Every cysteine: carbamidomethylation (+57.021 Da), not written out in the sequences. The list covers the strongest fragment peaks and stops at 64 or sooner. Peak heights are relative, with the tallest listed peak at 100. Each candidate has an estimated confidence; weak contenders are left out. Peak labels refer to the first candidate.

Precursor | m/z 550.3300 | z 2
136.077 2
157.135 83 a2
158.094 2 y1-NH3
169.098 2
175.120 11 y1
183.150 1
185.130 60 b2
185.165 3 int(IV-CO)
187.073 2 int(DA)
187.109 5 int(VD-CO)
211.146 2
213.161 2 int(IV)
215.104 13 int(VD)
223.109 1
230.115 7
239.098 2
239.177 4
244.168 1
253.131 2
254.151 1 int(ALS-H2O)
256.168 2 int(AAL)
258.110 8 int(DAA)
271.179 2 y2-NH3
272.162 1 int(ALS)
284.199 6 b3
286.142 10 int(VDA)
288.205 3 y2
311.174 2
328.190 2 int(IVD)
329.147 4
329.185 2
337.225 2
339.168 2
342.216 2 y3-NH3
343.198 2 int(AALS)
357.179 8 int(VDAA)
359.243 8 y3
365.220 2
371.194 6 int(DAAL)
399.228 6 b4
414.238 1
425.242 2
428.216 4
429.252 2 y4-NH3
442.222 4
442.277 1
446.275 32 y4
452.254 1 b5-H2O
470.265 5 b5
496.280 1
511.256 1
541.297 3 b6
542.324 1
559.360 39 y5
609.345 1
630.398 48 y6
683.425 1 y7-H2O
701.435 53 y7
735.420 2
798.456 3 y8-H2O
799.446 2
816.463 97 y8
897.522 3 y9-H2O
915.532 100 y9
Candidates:
#1 AIVDAALSALR (0.99)
Modifications: none | Monoisotopic mass: 1098.6397 Da | Mass error: +5.2 ppm | Intensity explained: 91% | Cleavages seen: 9 of 10 | Source protein: Protein disulfide-isomerase A6 (PDIA6, Q15084) | Neutral mass: 1098.645 Da | Order not fixed by the main ion series: A1-I2

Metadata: Origin (species): Homo sapiens. Fragmentation = HCD.